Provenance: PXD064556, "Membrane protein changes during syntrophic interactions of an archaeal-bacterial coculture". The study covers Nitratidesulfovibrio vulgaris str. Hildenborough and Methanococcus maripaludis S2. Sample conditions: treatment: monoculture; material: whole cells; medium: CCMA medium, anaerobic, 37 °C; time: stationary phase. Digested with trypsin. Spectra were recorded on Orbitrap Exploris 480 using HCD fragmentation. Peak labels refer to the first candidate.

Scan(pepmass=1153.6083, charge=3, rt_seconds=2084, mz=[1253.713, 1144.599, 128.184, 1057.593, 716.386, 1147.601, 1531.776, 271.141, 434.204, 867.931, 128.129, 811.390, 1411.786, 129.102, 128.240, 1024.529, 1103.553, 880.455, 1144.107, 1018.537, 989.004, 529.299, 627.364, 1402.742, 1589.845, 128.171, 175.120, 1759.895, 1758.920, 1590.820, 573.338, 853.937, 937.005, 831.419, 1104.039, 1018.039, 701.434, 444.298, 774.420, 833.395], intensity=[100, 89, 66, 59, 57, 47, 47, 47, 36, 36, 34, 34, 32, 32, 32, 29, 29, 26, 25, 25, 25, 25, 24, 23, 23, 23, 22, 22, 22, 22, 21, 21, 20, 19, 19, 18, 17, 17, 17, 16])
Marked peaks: [(1057.593, "y10"), (529.299, "y10^2"), (1253.713, "y12 +PV"), (627.364, "y12^2"), (1411.786, "y14 +GT"), (833.395, "b7"), (811.390, "b14^2"), (867.931, "b15^2 +I"), (989.004, "b17^2 +IE"), (1024.529, "b18^2 +A"), (1103.553, "b20^2 +GT"), (129.102, "y1-18"), (1589.845, "y30-18^2"), (1147.601, "prec-18^3")]
Potential peptides:
1. MMKAEELNKGFVNEIIEAGTPVPGEKEVASLK - 60%
Neutral mass: 3457.803 Da